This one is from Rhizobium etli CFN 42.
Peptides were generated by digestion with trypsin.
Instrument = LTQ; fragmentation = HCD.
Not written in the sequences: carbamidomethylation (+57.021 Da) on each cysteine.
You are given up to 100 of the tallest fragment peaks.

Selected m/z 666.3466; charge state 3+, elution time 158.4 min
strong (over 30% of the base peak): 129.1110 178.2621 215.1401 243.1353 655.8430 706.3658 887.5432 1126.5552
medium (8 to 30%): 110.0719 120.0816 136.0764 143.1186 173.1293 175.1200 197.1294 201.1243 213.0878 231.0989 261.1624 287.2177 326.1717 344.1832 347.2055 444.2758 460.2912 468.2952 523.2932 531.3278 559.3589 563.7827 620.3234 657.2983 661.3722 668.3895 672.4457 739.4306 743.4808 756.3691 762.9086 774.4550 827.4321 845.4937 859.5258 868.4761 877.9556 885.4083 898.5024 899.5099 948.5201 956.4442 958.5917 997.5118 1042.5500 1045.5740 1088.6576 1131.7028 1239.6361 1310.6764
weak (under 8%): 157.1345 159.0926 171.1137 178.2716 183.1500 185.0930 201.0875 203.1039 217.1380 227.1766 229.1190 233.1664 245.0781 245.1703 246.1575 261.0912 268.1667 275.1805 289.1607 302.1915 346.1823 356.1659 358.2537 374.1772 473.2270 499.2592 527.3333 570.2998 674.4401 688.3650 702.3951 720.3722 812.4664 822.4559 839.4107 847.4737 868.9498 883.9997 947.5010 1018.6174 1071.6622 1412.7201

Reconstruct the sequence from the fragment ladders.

The precursor ion at m/z 666.3466 carries charge 3+, so its neutral mass is 1996.018 Da.

y fragments, read from the C-terminus, starting with one water and one proton (19.018):
y1 175.1200: +156.1022 = R
y2 246.1575: +71.0375 = A
y3 347.2055: +101.0480 = T
y4 460.2912: +113.0857 = L/I
y5 531.3278: +71.0366 = A
y6 668.3895: +137.0617 = H
y7 739.4306: +71.0411 = A
y8 868.4761: +129.0455 = E
y9 997.5118: +129.0357 = E
y10 1126.5552: +129.0434 = E
y11 1239.6361: +113.0809 = L/I
y12 1310.6764: +71.0403 = A
What is left from the last y ion to MH+: 686.35 = residues left unassigned

Stepping through the b ions from the N-terminus, beginning from a proton (1.007):
b2 243.1353: +242.1280 = perhaps E + L/I, or K + N (order unknown)
b3 344.1832: +101.0479 = T
b4 473.2270: +129.0438 = E

Between the cleavages of b 473.2270 and y 1310.6764, by the precursor mass: 214.13 = perhaps L/I + T (order unknown)

These singly charged ions give only part of the sequence: (242.1280 Da)TE(214.13 Da)ALEEEAHALTAR. Each L may be isoleucine.

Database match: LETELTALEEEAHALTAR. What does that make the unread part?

242.1280 = LE (calculated 242.127)
214.13 = LT (calculated 214.132)
The whole peptide comes to 1996.011 Da, against 1996.018 measured.

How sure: 99%
Peaks accounted for: 110.0719 -> immonium H, 175.1200 -> y1, 215.1401 -> a2, 243.1353 -> b2, 246.1575 -> y2, 326.1717 -> b3-H2O, 344.1832 -> b3, 347.2055 -> y3, 460.2912 -> y4, 473.2270 -> b4, 499.2592 -> y9++, 531.3278 -> y5, 563.7827 -> y10++, 620.3234 -> y11++, 655.8430 -> y12++, 668.3895 -> y6, 706.3658 -> y13++, 739.4306 -> y7, 762.9086 -> y14++, 827.4321 -> y15++, 868.4761 -> y8, 868.9498 -> y16-H2O++, 877.9556 -> y16++, 997.5118 -> y9, 1126.5552 -> y10, 1239.6361 -> y11, 1310.6764 -> y12